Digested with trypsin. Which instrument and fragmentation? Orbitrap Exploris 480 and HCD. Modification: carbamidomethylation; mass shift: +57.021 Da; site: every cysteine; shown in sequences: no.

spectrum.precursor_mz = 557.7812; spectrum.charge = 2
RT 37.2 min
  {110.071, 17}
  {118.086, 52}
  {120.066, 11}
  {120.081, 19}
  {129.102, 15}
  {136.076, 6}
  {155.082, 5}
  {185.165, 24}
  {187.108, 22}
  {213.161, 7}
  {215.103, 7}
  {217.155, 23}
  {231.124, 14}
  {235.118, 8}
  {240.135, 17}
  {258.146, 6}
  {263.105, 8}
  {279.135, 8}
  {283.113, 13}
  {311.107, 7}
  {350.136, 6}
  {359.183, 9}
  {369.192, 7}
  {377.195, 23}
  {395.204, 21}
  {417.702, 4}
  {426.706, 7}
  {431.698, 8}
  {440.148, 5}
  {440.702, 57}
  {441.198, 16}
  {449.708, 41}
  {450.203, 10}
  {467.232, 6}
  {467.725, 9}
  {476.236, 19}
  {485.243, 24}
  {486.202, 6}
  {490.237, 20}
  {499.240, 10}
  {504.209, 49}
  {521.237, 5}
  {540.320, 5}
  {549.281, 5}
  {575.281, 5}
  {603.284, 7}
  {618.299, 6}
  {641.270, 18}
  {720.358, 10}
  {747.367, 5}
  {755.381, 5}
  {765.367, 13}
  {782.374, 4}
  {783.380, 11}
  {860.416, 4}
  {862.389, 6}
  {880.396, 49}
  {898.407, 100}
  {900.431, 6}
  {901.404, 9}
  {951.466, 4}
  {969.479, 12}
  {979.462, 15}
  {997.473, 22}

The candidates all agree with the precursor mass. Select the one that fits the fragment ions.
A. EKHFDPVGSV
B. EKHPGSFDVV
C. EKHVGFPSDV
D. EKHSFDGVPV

B; EKHPGSFDVV.

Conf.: confident
Labelled peaks: y1 118.086, y2 217.155, y7 720.358, b2 258.146, b3 395.204, b5 549.281, b7 783.380, b8 898.407, b8++ 449.708, b9 997.473, b9++ 499.240, b2-H2O 240.135, b3-H2O 377.195, b6-H2O 618.299, b7-H2O 765.367, b8-H2O 880.396, b8-H2O++ 440.702, b8-NH3++ 441.198, b9-H2O 979.462, b9-H2O++ 490.237, a7 755.381, a9 969.479, internal PG 155.082, internal DV-CO 187.108, internal DV 215.103, internal HP 235.118, internal FD 263.105, internal SFD 350.136, internal PGSFD 504.209, imm(H) 110.071, imm(F) 120.081